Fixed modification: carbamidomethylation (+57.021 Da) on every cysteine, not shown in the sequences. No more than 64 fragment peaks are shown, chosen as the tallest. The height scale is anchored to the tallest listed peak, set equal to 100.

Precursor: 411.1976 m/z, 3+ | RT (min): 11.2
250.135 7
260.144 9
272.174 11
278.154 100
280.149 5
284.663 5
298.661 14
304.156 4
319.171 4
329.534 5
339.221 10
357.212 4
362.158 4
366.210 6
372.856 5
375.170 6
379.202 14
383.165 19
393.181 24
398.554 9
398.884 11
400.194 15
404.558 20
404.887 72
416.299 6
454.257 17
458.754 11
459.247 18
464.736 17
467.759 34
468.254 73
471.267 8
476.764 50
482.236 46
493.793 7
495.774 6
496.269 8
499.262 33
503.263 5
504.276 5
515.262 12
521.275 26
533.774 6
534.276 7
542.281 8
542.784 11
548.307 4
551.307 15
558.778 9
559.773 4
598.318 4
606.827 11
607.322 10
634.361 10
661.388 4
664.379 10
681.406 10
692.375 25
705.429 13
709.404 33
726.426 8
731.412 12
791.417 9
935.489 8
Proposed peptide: DSTHDEMLRK, 70%
Annotated peaks:
250.135 7 ?
260.144 9 ?
272.174 11 ?
278.154 100 ?
280.149 5 ?
284.663 5 ?
298.661 14 ?
304.156 4 ?
319.171 4 ?
329.534 5 ?
339.221 10 ?
357.212 4 ?
362.158 4 ?
366.210 6 ?
372.856 5 y(9)^3
375.170 6 ?
379.202 14 ?
383.165 19 ?
393.181 24 ?
398.554 9 ?
398.884 11 ?
400.194 15 ?
404.558 20 ?
404.887 72 ?
416.299 6 y(3)
454.257 17 ?
458.754 11 ?
459.247 18 ?
464.736 17 y(7)^2
467.759 34 ?
468.254 73 ?
471.267 8 ?
476.764 50 ?
482.236 46 ?
493.793 7 ?
495.774 6 ?
496.269 8 ?
499.262 33 ?
503.263 5 ?
504.276 5 ?
515.262 12 y(8)^2
521.275 26 ?
533.774 6 ?
534.276 7 ?
542.281 8 ?
542.784 11 ?
548.307 4 ?
551.307 15 ?
558.778 9 y(9)^2
559.773 4 ?
598.318 4 ?
606.827 11 ?
607.322 10 ?
634.361 10 ?
661.388 4 ?
664.379 10 ?
681.406 10 ?
692.375 25 ?
705.429 13 ?
709.404 33 ?
726.426 8 ?
731.412 12 ?
791.417 9 y(6)
935.489 8 ?

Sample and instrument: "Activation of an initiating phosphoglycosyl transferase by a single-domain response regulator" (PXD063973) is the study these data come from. Origin (species): Myxococcus xanthus DK 1622. The protease used was trypsin. Which instrument and fragmentation? Orbitrap Exploris 480 and HCD.